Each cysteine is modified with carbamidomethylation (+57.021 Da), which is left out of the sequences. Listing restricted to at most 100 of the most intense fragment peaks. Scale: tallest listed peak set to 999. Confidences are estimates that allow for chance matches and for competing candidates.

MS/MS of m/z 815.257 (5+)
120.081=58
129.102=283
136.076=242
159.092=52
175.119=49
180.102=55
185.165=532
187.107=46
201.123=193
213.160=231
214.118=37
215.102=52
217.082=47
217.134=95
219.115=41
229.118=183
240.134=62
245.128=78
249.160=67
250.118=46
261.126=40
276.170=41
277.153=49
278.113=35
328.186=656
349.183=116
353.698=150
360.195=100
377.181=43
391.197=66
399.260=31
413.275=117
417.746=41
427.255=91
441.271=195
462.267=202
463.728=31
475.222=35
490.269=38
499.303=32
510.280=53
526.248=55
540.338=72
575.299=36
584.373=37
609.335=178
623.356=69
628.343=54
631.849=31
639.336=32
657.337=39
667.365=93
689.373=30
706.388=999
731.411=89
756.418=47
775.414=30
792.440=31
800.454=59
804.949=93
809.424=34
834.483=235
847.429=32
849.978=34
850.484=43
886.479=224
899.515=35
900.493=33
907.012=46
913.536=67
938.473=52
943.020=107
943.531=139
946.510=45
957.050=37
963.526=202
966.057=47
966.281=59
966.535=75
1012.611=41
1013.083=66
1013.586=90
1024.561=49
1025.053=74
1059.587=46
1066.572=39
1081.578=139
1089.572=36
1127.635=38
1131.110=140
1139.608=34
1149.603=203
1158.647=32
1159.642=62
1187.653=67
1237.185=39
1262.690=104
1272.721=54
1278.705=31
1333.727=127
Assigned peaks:
y1 +R	175.119
y3 +SS	349.183
y4 +I	462.267
y5 +F	609.335
y6 +P	706.388
y6²⁺	353.698
y7 +K	834.483
y7²⁺	417.746
y8 +E	963.526
y9 +W	1149.603
y10 +L	1262.690
y10²⁺	631.849
y11 +A	1333.727
y11²⁺	667.365
y12²⁺ +K	731.411
y13²⁺ +F	804.949
y14²⁺ +Y	886.479
y15²⁺ +I	943.020
y16²⁺ +Y	1024.561
y17²⁺ +N	1081.578
y18²⁺ +V	1131.110
y19²⁺ +L	1187.653
y20²⁺ +V	1237.185
b2 +IV	213.160
b3 +D	328.186
b4 +L	441.271
b5 +V	540.338
b7 +SE	756.418
b9²⁺ +LK	499.303
b14²⁺	800.454
b18²⁺	1013.083
a2	185.165
a4	413.275
int(VS)	187.107
int(IS)	201.123
int(VN)	214.118
int(VD)	215.102
int(SE)	217.082
int(PF-CO)	217.134
int(DL)	229.118
int(PF)	245.128
int(YI-CO)	249.160
int(NY-CO)	250.118
int(LM[+15.9949])	261.126
int(FK)	276.170
int(YI)	277.153
int(NY)	278.113
int(VLM[+15.9949])	360.195
int(VNY)	377.181
int(NYI)	391.197
int(VDLV)	427.255
int(DVLM[+15.9949])	475.222
int(LVNY)	490.269
Imm-F	120.081
Imm-Y	136.076
Imm-W	159.092
b18²⁺ isotope	1013.586
Leading candidate: IVDLVSELKKDVLM[+15.9949]VLVNYIYFKALWEKPFISSR - secure
Elemental formula: C194H307N43O50S
Calculated monoisotopic mass: 4071.2523 Da
Species: Homo sapiens

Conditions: Sample: Homo sapiens. Digestion of the proteins employed trypsin. Spectra were acquired by HCD fragmentation.